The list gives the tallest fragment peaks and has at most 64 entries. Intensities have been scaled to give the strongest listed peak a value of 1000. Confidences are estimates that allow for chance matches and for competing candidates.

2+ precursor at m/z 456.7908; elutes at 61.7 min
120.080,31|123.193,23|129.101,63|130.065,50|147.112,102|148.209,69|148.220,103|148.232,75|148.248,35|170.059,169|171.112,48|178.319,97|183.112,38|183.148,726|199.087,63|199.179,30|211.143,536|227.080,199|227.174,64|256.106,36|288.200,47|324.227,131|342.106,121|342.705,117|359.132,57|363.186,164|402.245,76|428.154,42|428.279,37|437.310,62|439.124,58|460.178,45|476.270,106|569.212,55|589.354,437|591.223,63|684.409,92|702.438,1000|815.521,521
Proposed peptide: PLILLSEK
ID confidence: fairly confident, 85%
Alternatives: PLILISEK (doubtful, 10%)
Molecular formula: C43H77N9O12; Calculated mass: 911.5692 Da; Precursor error: -2.3 ppm; Bond coverage: 6 of 7; Precursor neutral mass: 911.567 Da; Residues the ladder does not order: S6-E7
Annotation (first sequence):
120.080,31 [unassigned]|123.193,23 [unassigned]|129.101,63 [y1-H2O]|130.065,50 [unassigned]|147.112,102 [y1]|148.209,69 [unassigned]|148.220,103 [unassigned]|148.232,75 [unassigned]|148.248,35 [unassigned]|170.059,169 [unassigned]|171.112,48 [unassigned]|178.319,97 [unassigned]|183.112,38 [unassigned]|183.148,726 [a2]|199.087,63 [unassigned]|199.179,30 [int(LI-CO)]|211.143,536 [b2]|227.080,199 [unassigned]|227.174,64 [int(LI)]|256.106,36 [unassigned]|288.200,47 [unassigned]|324.227,131 [b3]|342.106,121 [unassigned]|342.705,117 [unassigned]|359.132,57 [unassigned]|363.186,164 [y3]|402.245,76 [unassigned]|428.154,42 [unassigned]|428.279,37 [unassigned]|437.310,62 [b4]|439.124,58 [unassigned]|460.178,45 [unassigned]|476.270,106 [y4]|569.212,55 [unassigned]|589.354,437 [y5]|591.223,63 [unassigned]|684.409,92 [unassigned]|702.438,1000 [y6]|815.521,521 [y7]

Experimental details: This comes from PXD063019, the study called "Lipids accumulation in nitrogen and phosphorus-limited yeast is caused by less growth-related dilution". Species in the dataset: Yarrowia lipolytica and Rhodotorula toruloides. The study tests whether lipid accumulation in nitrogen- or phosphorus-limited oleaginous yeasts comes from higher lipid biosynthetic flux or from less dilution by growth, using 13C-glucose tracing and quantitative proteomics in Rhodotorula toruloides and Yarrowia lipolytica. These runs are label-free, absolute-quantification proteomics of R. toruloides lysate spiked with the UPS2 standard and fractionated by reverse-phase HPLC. Enzyme: trypsin. Fragmentation = HCD.